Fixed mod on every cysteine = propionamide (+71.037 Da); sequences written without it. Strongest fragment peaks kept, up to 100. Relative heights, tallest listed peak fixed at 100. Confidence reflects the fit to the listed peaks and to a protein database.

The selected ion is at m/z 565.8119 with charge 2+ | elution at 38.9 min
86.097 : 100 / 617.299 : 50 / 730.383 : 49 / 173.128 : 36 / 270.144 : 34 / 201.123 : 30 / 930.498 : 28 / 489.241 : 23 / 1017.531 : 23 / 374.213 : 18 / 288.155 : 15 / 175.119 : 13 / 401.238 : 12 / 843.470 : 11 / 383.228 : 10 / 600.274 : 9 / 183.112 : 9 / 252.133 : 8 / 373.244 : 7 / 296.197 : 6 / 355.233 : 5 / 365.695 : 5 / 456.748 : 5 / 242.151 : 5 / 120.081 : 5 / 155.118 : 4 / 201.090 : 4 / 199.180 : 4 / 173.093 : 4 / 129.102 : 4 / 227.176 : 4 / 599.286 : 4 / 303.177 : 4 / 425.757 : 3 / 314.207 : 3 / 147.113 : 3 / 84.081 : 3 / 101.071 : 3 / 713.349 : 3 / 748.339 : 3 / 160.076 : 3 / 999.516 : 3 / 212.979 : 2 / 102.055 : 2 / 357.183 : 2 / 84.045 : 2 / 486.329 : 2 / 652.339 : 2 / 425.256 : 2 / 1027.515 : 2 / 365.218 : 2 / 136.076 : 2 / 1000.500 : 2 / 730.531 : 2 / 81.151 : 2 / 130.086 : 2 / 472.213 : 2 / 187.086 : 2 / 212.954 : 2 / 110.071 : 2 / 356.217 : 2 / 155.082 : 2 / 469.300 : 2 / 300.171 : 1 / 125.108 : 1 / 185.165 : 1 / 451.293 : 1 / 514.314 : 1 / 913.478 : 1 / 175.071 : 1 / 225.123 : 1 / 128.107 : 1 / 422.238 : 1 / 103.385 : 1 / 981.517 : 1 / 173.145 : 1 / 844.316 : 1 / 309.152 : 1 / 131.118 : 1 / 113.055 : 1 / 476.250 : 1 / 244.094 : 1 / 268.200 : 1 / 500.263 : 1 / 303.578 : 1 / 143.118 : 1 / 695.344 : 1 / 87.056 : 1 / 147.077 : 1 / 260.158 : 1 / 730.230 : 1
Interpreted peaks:
imm Q-NH3: 84.05
imm L/I: 86.10
imm Q: 101.07
int(SS-CO): 147.08
a2: 173.13
int(SS): 175.07
y1: 175.12
b2-H2O: 183.11
int(LL-CO): 199.18
b2: 201.12
int(LL): 227.18
int(LQ): 242.15
int(QD): 244.09
a3: 260.16
b3-H2O: 270.14
b3: 288.16
int(SLL-H2O): 296.20
y2: 303.18
y5^2: 309.15
int(SLL): 314.21
int(LLQ): 355.23
y6^2: 365.70
a4: 373.24
y3: 374.21
b4-H2O: 383.23
b4: 401.24
y7^2: 422.24
y8-H2O^2: 456.75
y4-NH3: 472.21
y4: 489.24
y9-H2O^2: 500.26
y5-H2O: 599.29
y5-NH3: 600.27
y5: 617.30
y6-NH3: 713.35
y6: 730.38
y7: 843.47
y8-NH3: 913.48
y8: 930.50
y9-H2O: 999.52
y9-NH3: 1000.50
y9: 1017.53
What it could be:
#1 ISSLLQDAQR - 0.99
Mods: none; Formula: C47H83N15O17; Theoretical neutral mass: 1129.6091 Da; Mass error: +0.1 ppm; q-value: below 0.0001; Source protein: Formimidoyltransferase-cyclodeaminase (FTCD, A0A3Q1MBB6); Organism: Bos taurus; Precursor neutral mass: 1129.609 Da; Order not shown by the fragments: none

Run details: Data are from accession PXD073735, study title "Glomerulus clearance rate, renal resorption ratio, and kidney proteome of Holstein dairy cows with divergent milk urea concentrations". The sample originates from Bos taurus. The sample: strain: German Holstein; material: kidney cortex and medulla; medium: total mixed ration, 15% crude protein. enzyme=trypsin. MS instrument: Q Exactive HF.